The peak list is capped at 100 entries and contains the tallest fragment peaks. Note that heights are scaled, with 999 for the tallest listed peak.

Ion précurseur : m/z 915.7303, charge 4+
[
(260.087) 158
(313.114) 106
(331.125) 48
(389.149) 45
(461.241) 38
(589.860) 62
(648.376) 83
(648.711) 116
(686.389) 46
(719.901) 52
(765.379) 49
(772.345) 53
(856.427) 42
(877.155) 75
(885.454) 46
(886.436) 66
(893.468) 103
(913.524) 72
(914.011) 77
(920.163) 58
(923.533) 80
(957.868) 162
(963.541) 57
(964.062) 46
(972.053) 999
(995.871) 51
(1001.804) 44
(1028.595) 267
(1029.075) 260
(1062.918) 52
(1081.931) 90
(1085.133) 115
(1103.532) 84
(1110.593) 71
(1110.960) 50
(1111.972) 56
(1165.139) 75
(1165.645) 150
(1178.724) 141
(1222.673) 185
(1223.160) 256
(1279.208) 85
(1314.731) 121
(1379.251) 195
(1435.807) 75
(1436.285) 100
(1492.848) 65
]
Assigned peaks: y10 (1178.72), y10^2 (589.86), y16^2 (923.53), y17^2 +P (972.05), y17^3 (648.38), y18^2 +L (1028.60), y19^2 +I (1085.13), y20^2 +C[Carbamidomethyl] (1165.14), y21^2 +D (1222.67), y22^2 +L (1279.21), y23^2 +A (1314.73), y24^2 +E (1379.25), y25^2 +L (1435.81), y30^3 (1110.59), b3 +DGS (260.09), b4 +A (331.13), b12 (1103.53), b30^3 (1062.92), y17-NH3^2 (963.54), b4-H2O (313.11), b9-H2O (772.35), internal-LDC[Carbamidomethyl] (389.15), y17^3 iso1 (648.71), y20^2 iso1 (1165.65)
Top hit: DGSASGTTLLEALDC[Carbamidomethyl]ILPPTRPTDKPLRLPLQDV (prob. 90%)
Mods: carbamidomethylation on C15
Elemental formula: C159H267N43O53S
Monoisotopic mass: 3658.9240 Da
Mass error: -8.7 ppm
Matched intensity: 64%
Bonds covered: 14 of 33
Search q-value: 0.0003
Observed mass: 3658.892 Da
Specificity: one end was not made by the enzyme
Order not shown by the fragments: D1-S3, S5-L9, P19-D24, K25-P30, L31-V34

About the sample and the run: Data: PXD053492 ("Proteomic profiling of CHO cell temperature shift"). Sample origin: Cricetulus griseus. Recorded for this sample: strain: CHO-K1 (monoclonal antibody producing); material: cells; medium: SFM-II; treatment: 37 °C (no shift). The sample was digested using trypsin. Measured on Orbitrap Eclipse (HCD).